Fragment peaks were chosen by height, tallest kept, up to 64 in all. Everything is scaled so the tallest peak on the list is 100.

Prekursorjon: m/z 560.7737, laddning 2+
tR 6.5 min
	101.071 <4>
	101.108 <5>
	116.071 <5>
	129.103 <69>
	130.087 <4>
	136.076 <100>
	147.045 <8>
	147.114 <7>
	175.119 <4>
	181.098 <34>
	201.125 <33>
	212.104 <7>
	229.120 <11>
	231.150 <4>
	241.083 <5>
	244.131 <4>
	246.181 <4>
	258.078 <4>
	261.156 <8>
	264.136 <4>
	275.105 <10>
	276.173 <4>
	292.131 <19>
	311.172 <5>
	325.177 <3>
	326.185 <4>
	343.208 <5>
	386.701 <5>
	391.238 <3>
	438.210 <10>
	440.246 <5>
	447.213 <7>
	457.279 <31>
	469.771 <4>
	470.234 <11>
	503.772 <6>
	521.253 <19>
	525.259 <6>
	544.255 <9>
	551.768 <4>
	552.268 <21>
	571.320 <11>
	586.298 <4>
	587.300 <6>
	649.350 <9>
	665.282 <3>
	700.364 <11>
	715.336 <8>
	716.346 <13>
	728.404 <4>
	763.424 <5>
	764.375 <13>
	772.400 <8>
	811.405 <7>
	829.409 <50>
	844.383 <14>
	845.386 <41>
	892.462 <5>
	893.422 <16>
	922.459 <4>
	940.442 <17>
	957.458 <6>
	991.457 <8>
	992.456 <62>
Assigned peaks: 147.114 [y1 +K]; 246.181 [y2 +V]; 457.279 [y4 +PN]; 571.320 [y5 +N]; 700.364 [y6 +E]; 829.409 [y7 +E]; 957.458 [y8 +Q]; 292.131 [b2 +YQ]; 129.103 [y1-H2O]; 130.087 [y1-NH3]; 440.246 [y4-NH3]; 811.405 [y7-H2O]; 940.442 [y8-NH3]; 470.234 [y8-H2O(2+)]; 275.105 [b2-NH3]; 264.136 [a2]; 551.768 [p-H2O(2+)]; 311.172 [internal-PNV]; 101.071 [imm. Q]; 101.108 [imm. K]; 136.076 [imm. Y]
Best hit: YQEENPNVK - very strong
Formula: C48H73N13O18 | Theoretical neutral mass: 1119.5197 Da | Mass error: +11.8 ppm | Matched intensity: 46% | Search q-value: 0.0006 | Taxon: Acididesulfobacillus acetoxydans | Observed mass: 1119.533 Da | Order not fixed by the main ion series: P6-N7

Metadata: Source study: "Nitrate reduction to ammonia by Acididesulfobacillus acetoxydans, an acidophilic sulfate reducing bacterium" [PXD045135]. organism=Acididesulfobacillus acetoxydans. Experimental condition: strain: DSM 29876; material: cells; medium: anoxic basal medium with glycerol and yeast extract; time: mid-exponential phase; treatment: nitrate as electron acceptor (20 mM nitrate). The proteins underwent trypsin digestion. Measured on Orbitrap Exploris 480 (HCD).